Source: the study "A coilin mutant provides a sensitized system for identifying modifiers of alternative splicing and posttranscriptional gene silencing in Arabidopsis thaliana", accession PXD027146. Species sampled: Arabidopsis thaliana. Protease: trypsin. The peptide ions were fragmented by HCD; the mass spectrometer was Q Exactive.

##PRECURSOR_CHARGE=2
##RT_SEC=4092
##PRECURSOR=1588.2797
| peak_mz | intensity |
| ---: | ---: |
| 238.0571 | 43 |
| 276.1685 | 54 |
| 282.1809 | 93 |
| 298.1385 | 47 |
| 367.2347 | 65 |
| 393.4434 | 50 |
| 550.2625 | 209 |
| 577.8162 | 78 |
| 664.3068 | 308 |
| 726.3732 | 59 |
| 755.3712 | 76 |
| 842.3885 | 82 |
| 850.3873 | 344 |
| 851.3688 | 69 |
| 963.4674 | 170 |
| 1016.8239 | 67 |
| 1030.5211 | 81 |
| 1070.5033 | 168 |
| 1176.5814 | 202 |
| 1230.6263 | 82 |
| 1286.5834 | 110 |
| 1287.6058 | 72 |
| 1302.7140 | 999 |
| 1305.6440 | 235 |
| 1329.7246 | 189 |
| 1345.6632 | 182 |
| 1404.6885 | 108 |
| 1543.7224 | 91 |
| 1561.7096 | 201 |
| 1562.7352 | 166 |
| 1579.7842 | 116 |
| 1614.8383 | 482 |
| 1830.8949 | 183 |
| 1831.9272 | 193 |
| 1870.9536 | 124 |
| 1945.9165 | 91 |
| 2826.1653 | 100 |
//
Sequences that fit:
#1 FKPLAGTDEASLDSEPLVENVLWNGNMTK (good, 90%)
Mods: none
Molecular formula: C140H219N35O47S
Calculated mass: 3174.5543 Da
Precursor error: -3.0 ppm
Explained intensity: 57%
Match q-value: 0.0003
Taxon: Arabidopsis thaliana
Precursor neutral mass: 3174.545 Da
Order not shown by the fragments: F1-K2, P3-A10, S11-L12, S14-E15, P16-L17, N20-V21, G25-K29
Marked peaks: 276.1685 is b2, 282.1809 is PLA internal, 550.2625 is y5, 664.3068 is y6, 850.3873 is y7, 963.4674 is y8, 1030.5211 is b10, 1176.5814 is y10, 1230.6263 is b12, 1287.6058 is y11-18, 1305.6440 is y11, 1345.6632 is b13, 1404.6885 is y12, 1543.7224 is b15-18, 1561.7096 is b15, 1579.7842 is p-17^2, 1614.8383 is y14, 1830.8949 is y16, 1870.9536 is b18, 1945.9165 is y17